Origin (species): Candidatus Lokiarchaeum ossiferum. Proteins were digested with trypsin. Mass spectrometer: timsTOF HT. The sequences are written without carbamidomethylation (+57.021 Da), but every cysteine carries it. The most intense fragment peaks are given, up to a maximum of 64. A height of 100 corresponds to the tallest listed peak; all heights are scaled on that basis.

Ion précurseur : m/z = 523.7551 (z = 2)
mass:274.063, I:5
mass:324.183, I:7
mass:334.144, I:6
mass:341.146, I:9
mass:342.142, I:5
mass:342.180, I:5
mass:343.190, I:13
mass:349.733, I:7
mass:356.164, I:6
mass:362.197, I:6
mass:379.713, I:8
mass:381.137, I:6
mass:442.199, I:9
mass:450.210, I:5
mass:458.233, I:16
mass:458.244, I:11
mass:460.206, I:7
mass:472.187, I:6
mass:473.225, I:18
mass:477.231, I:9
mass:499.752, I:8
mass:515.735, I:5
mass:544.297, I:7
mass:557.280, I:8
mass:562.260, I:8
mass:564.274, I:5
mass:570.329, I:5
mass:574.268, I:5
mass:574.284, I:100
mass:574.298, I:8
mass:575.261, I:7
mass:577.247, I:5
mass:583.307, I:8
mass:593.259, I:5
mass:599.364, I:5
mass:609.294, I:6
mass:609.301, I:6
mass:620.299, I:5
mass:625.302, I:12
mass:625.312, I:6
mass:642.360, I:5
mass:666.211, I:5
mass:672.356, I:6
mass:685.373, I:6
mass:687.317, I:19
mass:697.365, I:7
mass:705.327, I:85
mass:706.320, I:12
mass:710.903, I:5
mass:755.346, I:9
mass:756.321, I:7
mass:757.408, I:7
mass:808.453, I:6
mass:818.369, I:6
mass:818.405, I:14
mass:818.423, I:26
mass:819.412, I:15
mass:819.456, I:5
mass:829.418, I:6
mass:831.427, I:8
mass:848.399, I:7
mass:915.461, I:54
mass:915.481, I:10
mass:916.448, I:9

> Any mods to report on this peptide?
None.

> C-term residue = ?
Lysine [K].

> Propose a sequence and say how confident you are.
MPIMPDQSK - 0.99

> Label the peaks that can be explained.
362.197 → y3
477.231 → y4
574.284 → y5
705.327 → y6
818.405 → y7
915.461 → y8
458.233 → y8^2
342.180 → b3
473.225 → b4
460.206 → y4-NH3
687.317 → y6-H2O
341.146 → int(PDQ)
472.187 → int(MPDQ)